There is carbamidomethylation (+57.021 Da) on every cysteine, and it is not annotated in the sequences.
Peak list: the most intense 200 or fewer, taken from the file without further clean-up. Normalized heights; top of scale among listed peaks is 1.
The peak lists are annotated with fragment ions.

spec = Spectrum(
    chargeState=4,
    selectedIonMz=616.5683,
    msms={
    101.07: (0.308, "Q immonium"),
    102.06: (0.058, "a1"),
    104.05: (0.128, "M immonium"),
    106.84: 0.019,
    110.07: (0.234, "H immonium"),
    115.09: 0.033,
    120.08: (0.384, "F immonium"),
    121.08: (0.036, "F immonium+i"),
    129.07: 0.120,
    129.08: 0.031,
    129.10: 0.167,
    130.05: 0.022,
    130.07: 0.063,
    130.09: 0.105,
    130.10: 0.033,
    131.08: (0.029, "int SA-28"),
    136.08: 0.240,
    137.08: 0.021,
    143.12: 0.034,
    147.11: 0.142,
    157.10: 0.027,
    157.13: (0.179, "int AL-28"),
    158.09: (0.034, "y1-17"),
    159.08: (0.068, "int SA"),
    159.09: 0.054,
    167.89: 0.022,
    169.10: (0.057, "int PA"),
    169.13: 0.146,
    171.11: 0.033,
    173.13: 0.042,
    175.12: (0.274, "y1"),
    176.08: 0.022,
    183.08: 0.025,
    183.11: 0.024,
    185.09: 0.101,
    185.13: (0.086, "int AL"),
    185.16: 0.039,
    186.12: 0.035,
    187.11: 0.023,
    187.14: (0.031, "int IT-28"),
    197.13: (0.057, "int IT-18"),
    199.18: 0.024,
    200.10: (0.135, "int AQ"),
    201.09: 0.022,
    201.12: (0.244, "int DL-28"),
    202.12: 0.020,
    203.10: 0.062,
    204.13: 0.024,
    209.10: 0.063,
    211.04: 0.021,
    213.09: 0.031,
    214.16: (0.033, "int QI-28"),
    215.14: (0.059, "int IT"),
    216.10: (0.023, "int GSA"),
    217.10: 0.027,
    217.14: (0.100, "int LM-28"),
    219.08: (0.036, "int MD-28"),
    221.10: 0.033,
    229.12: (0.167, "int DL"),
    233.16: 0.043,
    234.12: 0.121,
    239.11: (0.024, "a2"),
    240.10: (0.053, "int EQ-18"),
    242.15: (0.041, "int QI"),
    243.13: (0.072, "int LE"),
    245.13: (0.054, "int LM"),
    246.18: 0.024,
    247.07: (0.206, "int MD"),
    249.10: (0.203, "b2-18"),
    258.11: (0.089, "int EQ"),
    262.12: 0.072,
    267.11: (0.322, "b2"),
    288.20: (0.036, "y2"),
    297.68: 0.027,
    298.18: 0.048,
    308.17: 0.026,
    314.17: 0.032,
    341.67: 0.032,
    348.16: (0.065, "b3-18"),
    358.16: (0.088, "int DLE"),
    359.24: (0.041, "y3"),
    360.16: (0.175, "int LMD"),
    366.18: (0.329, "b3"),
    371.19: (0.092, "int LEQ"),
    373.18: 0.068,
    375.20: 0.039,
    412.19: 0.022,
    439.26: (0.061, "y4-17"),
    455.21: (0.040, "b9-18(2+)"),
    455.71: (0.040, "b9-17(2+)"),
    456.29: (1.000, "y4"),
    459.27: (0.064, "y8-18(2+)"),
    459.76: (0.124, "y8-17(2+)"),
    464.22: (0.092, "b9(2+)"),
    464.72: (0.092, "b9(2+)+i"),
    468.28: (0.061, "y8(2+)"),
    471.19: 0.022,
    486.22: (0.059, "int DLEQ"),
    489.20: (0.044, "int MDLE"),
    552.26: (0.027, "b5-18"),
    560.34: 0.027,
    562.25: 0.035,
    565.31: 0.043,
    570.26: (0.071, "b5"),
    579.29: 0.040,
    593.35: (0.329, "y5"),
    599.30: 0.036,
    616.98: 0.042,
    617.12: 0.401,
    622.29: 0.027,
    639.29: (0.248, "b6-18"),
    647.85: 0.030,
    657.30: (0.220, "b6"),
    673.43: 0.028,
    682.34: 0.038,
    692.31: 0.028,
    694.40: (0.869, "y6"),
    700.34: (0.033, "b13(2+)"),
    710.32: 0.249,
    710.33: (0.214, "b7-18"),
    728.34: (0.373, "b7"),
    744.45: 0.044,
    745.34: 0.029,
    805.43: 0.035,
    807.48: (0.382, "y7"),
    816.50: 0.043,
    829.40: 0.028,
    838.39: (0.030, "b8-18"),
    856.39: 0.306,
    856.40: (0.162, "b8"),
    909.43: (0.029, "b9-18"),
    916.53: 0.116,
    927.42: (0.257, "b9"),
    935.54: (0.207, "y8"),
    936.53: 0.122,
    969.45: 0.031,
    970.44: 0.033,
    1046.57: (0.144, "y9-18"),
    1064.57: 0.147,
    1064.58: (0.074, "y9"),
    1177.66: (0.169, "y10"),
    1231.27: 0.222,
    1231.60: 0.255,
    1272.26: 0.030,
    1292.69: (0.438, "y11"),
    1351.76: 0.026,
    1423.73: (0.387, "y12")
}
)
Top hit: EHVFGSAQALMDLEQITHPAIR (prob. 98%)
Modifications: none | Elemental formula: C108H171N31O33S | Error: +2.6 ppm | Residues the ladder does not order: E1-H2, F4-G5

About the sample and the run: Protease: trypsin. Data were collected on Q Exactive. The software merged each recognised isotope cluster into one peak at charge 1.